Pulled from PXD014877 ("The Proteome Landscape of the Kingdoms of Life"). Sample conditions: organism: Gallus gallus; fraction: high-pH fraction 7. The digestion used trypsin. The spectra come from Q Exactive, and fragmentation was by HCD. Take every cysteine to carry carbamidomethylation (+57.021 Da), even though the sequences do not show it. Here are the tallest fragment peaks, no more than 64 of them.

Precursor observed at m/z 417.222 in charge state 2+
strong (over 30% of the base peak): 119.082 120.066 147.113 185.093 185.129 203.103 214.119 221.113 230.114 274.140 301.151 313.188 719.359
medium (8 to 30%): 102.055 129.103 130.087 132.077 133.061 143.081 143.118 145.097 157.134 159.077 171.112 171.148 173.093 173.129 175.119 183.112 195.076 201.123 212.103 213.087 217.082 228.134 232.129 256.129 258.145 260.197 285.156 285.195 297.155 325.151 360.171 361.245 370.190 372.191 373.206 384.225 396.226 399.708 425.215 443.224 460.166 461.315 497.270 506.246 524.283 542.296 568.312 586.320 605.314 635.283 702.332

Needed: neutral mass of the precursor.
Taking the proton mass 1.00728 off the m/z and then multiplying by 2 gives 832.429 Da.

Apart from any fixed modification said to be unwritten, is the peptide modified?
Negative.

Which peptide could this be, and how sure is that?
TQAAAVATT
Match confidence: 99%

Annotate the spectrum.
y1 at 120.066, y2 at 221.113, b2 at 230.114, b3 at 301.151, b4 at 372.191, b5 at 443.224, b6 at 542.296, y1-H2O at 102.055, y2-H2O at 203.103, y3-H2O at 274.140, y4-H2O at 373.206, y7-H2O at 586.320, b2-H2O at 212.103, b2-NH3 at 213.087, b5-H2O at 425.215, b6-H2O at 524.283, int(AAA) at 214.119, int(AAAV) at 313.188

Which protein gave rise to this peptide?
Small ribosomal subunit protein uS5 (RPS2, A0A8V0Z985, Gallus gallus), residues 266 to 274.

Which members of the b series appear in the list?
b2, b3, b4, b5 and b6.

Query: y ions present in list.
y1 and y2.